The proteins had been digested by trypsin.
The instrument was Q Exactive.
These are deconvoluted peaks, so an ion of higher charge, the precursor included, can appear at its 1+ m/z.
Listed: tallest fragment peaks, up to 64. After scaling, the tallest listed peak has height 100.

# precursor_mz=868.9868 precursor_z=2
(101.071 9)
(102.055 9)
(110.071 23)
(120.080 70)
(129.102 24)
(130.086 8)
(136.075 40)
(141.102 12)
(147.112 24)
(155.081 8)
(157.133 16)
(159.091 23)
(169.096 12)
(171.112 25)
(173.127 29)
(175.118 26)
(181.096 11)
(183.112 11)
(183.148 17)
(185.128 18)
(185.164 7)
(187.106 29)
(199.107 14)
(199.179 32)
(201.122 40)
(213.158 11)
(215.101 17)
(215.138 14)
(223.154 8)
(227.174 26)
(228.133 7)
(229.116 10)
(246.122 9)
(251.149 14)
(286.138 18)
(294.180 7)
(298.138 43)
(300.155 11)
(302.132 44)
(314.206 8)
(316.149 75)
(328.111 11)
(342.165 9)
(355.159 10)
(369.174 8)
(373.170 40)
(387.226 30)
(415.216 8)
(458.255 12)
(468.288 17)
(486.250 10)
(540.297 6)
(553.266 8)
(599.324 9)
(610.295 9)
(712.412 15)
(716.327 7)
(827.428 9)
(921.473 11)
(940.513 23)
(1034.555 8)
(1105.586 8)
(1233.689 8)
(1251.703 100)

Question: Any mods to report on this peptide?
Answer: The answer is no.

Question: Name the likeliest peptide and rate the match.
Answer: LSDVAPTLLDLMHLAK
Estimated confidence: confident, 99%

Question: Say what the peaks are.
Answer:
| m/z | ion |
|---|---|
| 110.071 | imm H |
| 129.102 | y1-H2O |
| 130.086 | y1-NH3 |
| 147.112 | y1 |
| 173.127 | a2 |
| 183.112 | b2-H2O |
| 201.122 | b2 |
| 286.138 | internal DVA |
| 298.138 | b3-H2O |
| 302.132 | internal SDV |
| 314.206 | y3-NH3 |
| 316.149 | b3 |
| 373.170 | internal SDVA |
| 415.216 | b4 |
| 458.255 | a5 |
| 468.288 | y4 |
| 486.250 | b5 |
| 540.297 | internal PTLLD |
| 599.324 | y5 |
| 712.412 | y6 |
| 827.428 | y7 |
| 940.513 | y8 |
| 1233.689 | y11-H2O |
| 1251.703 | y11 |

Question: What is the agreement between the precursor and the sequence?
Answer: Computed m/z 868.9844, giving +2.8 ppm error.

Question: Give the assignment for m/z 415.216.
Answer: Peak m/z 415.216 -> b4: the first 4 residues (LSDV), charge 1+.

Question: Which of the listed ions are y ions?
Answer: y1, y4, y5, y6, y7, y8 and y11.